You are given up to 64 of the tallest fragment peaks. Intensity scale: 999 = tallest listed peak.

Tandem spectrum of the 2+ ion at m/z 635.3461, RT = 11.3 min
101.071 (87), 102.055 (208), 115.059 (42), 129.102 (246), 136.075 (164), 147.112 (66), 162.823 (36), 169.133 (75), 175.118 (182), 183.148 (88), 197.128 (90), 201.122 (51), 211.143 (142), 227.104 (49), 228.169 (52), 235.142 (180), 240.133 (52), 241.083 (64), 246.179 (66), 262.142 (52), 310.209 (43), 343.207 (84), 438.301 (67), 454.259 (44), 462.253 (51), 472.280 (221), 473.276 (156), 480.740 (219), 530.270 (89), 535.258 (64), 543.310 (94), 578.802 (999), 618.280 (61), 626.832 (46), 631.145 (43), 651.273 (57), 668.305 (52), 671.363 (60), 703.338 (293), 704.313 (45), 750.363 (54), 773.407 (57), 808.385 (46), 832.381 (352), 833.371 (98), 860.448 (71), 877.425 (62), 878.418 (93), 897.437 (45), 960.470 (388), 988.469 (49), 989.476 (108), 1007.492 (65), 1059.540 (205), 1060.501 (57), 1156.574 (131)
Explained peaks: [(102.055, "imm. E"), (169.133, "int(PV-CO)"), (175.118, "y1"), (183.148, "a2"), (197.128, "int(PV)"), (211.143, "b2"), (228.169, "int(VK)"), (310.209, "b3"), (438.301, "b4"), (480.740, "y8 2+"), (530.270, "y9 2+"), (578.802, "y10 2+"), (626.832, "p-NH3 2+"), (703.338, "y6"), (832.381, "y7"), (960.470, "y8"), (1059.540, "y9"), (1156.574, "y10")]
Candidates, best first:
1. IPVKEGENIDR | high
Calculated monoisotopic mass: 1268.6725 Da
Mass error: +4.1 ppm
Backbone bonds with an ion: 6 of 10
Protein: Small ribosomal subunit protein bS21 (rpsU, F0RA40)
Location: 4-14
Organism: Cellulophaga lytica
Measured neutral mass: 1268.678 Da
Cleavage: one end was not made by the enzyme

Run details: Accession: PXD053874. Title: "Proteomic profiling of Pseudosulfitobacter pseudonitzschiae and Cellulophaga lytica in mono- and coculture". The study covers Cellulophaga lytica and Pseudosulfitobacter pseudonitzschiae. Sample details: material: cells from agar colonies; medium: RMAR agar (1.2% agar). The sample was digested using trypsin. Acquired on Orbitrap Exploris 480 with HCD.